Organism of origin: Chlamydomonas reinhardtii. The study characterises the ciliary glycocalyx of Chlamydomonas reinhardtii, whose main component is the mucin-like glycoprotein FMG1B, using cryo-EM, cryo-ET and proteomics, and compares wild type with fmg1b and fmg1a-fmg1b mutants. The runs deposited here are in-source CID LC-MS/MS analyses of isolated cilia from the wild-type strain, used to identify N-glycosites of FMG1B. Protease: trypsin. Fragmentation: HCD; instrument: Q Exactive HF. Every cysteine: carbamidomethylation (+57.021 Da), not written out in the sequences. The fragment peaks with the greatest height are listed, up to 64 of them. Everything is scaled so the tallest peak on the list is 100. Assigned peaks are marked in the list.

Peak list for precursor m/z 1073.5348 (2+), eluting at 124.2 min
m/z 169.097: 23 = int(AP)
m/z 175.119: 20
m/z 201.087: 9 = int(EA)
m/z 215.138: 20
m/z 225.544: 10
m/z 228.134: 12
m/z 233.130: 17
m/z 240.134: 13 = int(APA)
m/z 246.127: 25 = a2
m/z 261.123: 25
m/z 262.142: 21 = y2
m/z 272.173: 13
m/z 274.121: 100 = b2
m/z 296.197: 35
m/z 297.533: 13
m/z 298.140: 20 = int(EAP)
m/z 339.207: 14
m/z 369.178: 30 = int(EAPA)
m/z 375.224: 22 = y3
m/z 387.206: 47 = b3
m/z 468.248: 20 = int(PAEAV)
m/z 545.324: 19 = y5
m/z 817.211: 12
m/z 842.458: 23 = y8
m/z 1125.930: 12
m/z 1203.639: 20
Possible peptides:
- LCLISM(ox)GQGQEAPAEAVLDK - 0.90
Chemical formula: C90H152N24O32S2 | Mass error: +4.9 ppm | Precursor neutral mass: 2145.055 Da | Stretches of unproven order: L1-C2, I4-A12, P13-E15, A16-V17, D19-K20